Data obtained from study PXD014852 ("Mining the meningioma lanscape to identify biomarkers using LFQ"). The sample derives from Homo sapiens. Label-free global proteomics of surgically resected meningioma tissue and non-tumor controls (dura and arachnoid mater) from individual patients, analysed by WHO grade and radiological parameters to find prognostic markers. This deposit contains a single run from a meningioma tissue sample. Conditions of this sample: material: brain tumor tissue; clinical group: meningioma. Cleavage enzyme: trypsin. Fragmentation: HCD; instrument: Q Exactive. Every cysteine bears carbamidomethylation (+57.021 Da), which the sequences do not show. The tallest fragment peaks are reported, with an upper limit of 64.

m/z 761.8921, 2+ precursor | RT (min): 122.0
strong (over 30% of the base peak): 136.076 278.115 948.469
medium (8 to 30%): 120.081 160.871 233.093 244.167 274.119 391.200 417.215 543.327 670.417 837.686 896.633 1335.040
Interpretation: YNLAIGSTCPWLK (probable, 90%)
PTMs: only the fixed ones; Calculated monoisotopic mass: 1521.7650 Da; Error: +3.1 ppm; Explained intensity: 61%; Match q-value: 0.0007; From protein: Protein AMBP (AMBP, P02760); Location: 45-57; Species: Homo sapiens; Cleavage: one end was not made by the enzyme
Annotation: {"136.076": "immonium Y", "278.115": "b2", "391.200": "b3", "543.327": "y4", "948.469": "y8"}